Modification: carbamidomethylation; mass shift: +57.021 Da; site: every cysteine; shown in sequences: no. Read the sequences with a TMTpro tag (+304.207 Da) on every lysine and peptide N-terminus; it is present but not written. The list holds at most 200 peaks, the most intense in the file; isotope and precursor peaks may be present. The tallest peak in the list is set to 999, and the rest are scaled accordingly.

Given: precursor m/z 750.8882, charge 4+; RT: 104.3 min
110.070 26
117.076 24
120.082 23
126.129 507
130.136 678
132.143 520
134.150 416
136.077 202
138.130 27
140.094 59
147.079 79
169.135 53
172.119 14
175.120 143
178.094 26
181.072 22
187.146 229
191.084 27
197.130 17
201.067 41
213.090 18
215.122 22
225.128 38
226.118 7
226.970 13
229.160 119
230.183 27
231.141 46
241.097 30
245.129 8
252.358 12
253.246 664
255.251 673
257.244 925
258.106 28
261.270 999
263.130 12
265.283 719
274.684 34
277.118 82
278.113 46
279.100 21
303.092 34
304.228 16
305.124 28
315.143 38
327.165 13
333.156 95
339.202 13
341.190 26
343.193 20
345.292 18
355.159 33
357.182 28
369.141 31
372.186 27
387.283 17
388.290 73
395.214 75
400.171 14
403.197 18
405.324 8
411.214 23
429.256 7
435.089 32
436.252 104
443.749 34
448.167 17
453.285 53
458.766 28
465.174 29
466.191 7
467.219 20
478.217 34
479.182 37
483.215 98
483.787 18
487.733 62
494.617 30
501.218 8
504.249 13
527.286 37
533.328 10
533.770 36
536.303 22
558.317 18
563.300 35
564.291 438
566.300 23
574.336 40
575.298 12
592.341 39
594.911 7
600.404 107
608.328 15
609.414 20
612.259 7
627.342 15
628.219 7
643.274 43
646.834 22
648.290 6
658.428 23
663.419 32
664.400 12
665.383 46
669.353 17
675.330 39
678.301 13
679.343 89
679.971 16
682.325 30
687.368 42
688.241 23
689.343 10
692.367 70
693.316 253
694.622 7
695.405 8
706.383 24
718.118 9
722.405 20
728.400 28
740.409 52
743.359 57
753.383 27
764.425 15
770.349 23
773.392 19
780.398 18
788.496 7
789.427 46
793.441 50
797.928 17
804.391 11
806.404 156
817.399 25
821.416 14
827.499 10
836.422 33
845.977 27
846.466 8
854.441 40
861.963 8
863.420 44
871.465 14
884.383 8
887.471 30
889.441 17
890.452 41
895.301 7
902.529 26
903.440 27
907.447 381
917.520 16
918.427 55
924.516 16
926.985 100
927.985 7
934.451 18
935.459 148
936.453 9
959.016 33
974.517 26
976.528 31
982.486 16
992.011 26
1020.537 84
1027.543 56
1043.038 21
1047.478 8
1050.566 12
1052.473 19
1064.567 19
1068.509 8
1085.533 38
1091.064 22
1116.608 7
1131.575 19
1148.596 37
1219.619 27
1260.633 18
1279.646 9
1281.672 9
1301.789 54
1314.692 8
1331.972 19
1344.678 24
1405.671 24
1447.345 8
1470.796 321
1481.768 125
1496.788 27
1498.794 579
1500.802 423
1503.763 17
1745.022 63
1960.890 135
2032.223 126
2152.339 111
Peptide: MQQENMKPQEQLTLEPYER (firm, 99%)
Formula: C117[13C]14H212N30[15N]4O41S2; Theoretical neutral mass: 2999.5342 Da; Mass error: -3.5 ppm; Intensity explained: 35%; Cleavages seen: 13 of 18; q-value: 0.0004; Precursor neutral mass: 2999.524 Da
Labelled peaks: reporter = 126.129 | reporter = 130.136 | reporter = 132.143 | reporter = 134.150 | Y immonium = 136.077 | y1 = 175.120 | internal PQE = 355.159 | b1 = 436.252 | y3 = 467.219 | b3 = 692.367 | y5 = 693.316 | y12-17^2 = 743.359 | b8-18^2 = 789.427 | b4-17 = 804.391 | y6 = 806.404 | b4 = 821.416 | y7-18 = 889.441 | y7 = 907.447 | b5-17 = 918.427 | b10^2 = 926.985 | b5 = 935.459 | y13-18^2 = 959.016 | b11-17^2 = 982.486 | y8 = 1020.537 | y9-17 = 1131.575 | y9 = 1148.596 | y10-17 = 1260.633 | y11 = 1405.671 | a7 = 1470.796 | b7-17 = 1481.768 | b7 = 1498.794

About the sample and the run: The sample originates from Cricetulus griseus. Sample conditions: run type: fraction series; strain: CHO-K1 GS; material: cells; extract: tryptic peptides, high pH reversed-phase fraction; fraction: fraction 2. The protein sample was treated with trypsin for digestion. MS/MS acquired on timsTOF Pro.